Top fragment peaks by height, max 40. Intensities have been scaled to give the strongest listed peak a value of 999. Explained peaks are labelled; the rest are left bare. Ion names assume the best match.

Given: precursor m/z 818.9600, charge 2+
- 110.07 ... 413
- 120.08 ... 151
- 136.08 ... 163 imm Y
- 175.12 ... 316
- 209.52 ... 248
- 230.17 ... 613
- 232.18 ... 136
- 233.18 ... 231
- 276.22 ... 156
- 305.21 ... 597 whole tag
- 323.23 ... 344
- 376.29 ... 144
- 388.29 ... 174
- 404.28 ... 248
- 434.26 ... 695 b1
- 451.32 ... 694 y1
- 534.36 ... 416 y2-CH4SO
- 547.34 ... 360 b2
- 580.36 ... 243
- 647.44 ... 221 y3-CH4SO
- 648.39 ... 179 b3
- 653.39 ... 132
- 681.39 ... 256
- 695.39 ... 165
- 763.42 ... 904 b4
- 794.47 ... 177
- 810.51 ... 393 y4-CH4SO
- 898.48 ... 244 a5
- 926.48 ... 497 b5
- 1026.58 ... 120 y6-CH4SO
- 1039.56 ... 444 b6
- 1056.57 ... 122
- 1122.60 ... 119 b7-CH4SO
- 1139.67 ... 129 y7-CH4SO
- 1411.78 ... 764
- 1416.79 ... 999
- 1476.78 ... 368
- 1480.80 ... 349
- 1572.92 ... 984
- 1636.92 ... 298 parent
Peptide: (+304.21)-ELTDYLM(+15.99)K(+304.21) - high
Formula: C61[13C]14H123N11[15N]4O22S; Theoretical neutral mass: 1635.9039 Da; Error: +1.0 ppm; Matched intensity: 46%; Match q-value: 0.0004; Stretches of unproven order: none

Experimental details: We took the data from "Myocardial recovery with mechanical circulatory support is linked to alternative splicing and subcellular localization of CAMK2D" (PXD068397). Sample organism: Homo sapiens. enzyme=trypsin. Spectra from Q Exactive HF-X. Fragment peaks have been charge-reduced to 1+ wherever their charge could be determined.